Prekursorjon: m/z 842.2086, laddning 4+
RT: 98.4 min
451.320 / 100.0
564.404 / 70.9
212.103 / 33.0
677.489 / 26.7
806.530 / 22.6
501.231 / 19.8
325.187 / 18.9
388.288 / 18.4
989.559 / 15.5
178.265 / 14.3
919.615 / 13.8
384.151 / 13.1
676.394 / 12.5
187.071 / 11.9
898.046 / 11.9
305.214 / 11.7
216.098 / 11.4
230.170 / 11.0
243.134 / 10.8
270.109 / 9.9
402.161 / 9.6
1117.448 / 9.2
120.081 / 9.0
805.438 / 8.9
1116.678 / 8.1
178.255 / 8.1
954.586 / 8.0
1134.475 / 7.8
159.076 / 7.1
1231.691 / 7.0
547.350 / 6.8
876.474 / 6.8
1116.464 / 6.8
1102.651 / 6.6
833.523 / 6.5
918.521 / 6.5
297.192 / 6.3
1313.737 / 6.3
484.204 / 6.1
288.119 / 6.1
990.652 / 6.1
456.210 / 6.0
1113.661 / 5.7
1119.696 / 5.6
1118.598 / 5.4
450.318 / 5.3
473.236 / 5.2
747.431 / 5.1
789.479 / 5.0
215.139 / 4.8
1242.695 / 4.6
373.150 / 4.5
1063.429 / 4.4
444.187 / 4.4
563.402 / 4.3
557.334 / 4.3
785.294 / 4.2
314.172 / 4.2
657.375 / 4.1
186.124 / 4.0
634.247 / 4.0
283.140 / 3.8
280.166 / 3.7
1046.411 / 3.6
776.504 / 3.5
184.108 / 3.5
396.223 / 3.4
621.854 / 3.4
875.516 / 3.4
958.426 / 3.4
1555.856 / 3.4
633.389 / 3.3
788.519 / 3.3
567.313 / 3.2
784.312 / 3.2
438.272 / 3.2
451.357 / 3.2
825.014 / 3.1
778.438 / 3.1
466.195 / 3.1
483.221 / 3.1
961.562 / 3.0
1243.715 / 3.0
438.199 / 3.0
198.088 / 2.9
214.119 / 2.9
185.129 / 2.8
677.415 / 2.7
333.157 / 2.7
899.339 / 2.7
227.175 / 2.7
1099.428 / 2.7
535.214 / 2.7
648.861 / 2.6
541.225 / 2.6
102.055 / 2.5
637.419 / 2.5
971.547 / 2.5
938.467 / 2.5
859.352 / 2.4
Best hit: DATNVGDEGGFAPNILENK(tmtpro)EALELLK(tmtpro)
Confidence: almost certain, 99%
Competing matches: nothing close
Modifications: a TMTpro tag on K19 and a TMTpro tag on K26
Molecular formula: C136[13C]14H243N33[15N]4O49
Theoretical neutral mass: 3364.8011 Da
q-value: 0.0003
From protein: Alpha-enolase (Eno1, P17182)
Location: 203-228
Taxon: Mus musculus
Peak assignments:
y1 451.32
y2 564.40
y3 677.49
y4 806.53
y5 919.62
y6 990.65
y7 1119.70
y8++ 776.50
y9++ 833.52
y10++ 898.05
y11++ 954.59
y14++ 1116.68
b2 187.07
b3 288.12
b4 402.16
b5 501.23
b11 1063.43
b12 1134.48
y4-H2O 788.52
y9-NH3++ 825.01
b3-H2O 270.11
b4-H2O 384.15
b5-H2O 483.22
b5-NH3 484.20
b6-NH3 541.23
b8-H2O 784.31
b8-NH3 785.29
b10-NH3 899.34
b11-NH3 1046.41
b12-H2O 1116.46
b12-NH3 1117.45
a2 159.08
a5 473.24
int(PN-CO) 184.11
int(AL) 185.13
int(NV-CO) 186.12
int(TN-H2O) 198.09
int(PN) 212.10
int(NV) 214.12
int(LE-CO) 215.14
int(TN) 216.10
int(IL) 227.18
int(LE) 243.13
int(APN) 283.14
int(EAL) 314.17
int(PNI) 325.19
int(GGFA) 333.16
int(APNI) 396.22
int(PNIL) 438.27
int(NK(tmtpro)) 547.35
int(PNILE) 567.31
int(K(tmtpro)EA) 633.39
int(ENK(tmtpro)) 676.39
int(NK(tmtpro)EA) 747.43
int(LENK(tmtpro)) 789.48
int(ENK(tmtpro)E) 805.44
imm. E 102.06
imm. F 120.08
whole tag 305.21

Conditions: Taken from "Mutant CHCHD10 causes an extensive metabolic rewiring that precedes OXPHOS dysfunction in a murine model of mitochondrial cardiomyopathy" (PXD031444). This sample is of Mus musculus origin. Experimental condition: material: heart. The proteins underwent trypsin digestion. Fragment spectra were generated by HCD and measured on Orbitrap Fusion Lumos.